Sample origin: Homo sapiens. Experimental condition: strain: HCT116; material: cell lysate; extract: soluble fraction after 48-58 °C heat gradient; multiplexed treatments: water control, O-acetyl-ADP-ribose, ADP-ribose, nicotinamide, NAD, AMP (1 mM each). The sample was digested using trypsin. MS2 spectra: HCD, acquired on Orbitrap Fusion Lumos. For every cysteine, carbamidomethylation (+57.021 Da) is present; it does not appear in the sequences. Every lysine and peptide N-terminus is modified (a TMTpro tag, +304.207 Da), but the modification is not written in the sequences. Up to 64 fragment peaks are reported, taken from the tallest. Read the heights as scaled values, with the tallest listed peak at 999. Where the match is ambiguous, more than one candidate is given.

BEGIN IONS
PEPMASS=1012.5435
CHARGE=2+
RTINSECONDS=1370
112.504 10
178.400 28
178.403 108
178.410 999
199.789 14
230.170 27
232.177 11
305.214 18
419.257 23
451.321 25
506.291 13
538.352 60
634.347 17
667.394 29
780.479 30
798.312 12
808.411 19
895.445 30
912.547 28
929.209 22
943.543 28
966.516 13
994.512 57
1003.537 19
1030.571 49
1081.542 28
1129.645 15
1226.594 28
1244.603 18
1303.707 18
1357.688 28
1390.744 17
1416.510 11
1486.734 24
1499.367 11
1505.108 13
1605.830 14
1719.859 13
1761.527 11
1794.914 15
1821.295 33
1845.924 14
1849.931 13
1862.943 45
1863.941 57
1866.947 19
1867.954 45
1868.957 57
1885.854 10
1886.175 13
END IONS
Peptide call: NSQSSSVSYLESK [secure, 99%]
Mods: only the fixed ones
Molecular formula: C74[13C]14H144N18[15N]4O31
Monoisotopic mass: 2023.0719 Da
Precursor error: +0.3 ppm
Intensity explained: 27%
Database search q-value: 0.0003
Protein: PHD finger protein 3 (PHF3, Q92576)
Residues: 472-484
Organism: Homo sapiens
Measured neutral mass: 2023.072 Da
Peak labels:
305.214 → intact tag
419.257 → b1+
451.321 → y1+
506.291 → b2+
538.352 → y2+
634.347 → b3+
667.394 → y3+
780.479 → y4+
808.411 → b5+
895.445 → b6+
943.543 → y5+
966.516 → a7+
994.512 → b7+
1003.537 → prec-H2O++
1030.571 → y6+
1081.542 → b8+
1129.645 → y7+
1226.594 → b9-H2O+
1244.603 → b9+
1303.707 → y9+
1357.688 → b10+
1390.744 → y10+
1486.734 → b11+
1605.830 → y12+